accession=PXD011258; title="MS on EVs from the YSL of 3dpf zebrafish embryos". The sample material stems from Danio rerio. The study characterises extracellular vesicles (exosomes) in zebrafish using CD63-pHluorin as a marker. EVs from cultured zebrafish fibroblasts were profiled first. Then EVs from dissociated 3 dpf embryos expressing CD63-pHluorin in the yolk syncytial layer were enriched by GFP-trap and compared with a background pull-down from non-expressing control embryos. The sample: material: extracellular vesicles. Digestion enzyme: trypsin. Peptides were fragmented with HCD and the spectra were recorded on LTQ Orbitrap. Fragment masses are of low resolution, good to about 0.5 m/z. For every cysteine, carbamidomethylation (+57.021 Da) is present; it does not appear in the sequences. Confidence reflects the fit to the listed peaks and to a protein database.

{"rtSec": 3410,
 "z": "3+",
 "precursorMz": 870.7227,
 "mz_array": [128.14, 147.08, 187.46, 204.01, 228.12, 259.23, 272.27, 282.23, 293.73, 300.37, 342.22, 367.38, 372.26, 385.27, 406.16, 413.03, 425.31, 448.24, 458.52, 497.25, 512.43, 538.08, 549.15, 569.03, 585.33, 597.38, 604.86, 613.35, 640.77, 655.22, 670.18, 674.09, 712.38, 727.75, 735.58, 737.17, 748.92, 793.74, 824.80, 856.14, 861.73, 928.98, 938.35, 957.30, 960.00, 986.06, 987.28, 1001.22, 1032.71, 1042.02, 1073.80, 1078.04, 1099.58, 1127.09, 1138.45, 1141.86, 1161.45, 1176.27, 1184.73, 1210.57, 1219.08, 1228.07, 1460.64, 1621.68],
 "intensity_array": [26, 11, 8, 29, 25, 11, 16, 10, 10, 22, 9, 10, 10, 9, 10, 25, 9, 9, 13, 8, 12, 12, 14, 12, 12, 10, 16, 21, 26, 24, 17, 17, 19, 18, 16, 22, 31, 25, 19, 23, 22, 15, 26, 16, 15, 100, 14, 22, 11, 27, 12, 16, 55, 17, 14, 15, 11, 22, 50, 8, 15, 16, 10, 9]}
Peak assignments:
| m/z | ion |
|---|---|
| 147.08 | y1 |
| 425.31 | y3 |
| 1138.45 | y9 |
| 1621.68 | y13 |
| 986.06 | y16++ |
| 1099.58 | y18++ |
| 1184.73 | y20++ |
| 1228.07 | y21++ |
| 512.43 | b5 |
| 737.17 | b13++ |
| 793.74 | b14++ |
| 282.23 | b3-H2O |
| 128.14 | a1 |
| 272.27 | a3 |
| 385.27 | a4 |
Suggested sequence: [Acetyl]-LSGIVQPHDGECHINDQNEYDK, 0.85
Chemical formula: C109H164N32O41S
Theoretical neutral mass: 2609.1452 Da
Intensity explained: 32%
Bond coverage: 10 of 21
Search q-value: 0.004
Protein: Integrin beta (itgb3a, Q3LTM4)
Precursor neutral mass: 2609.146 Da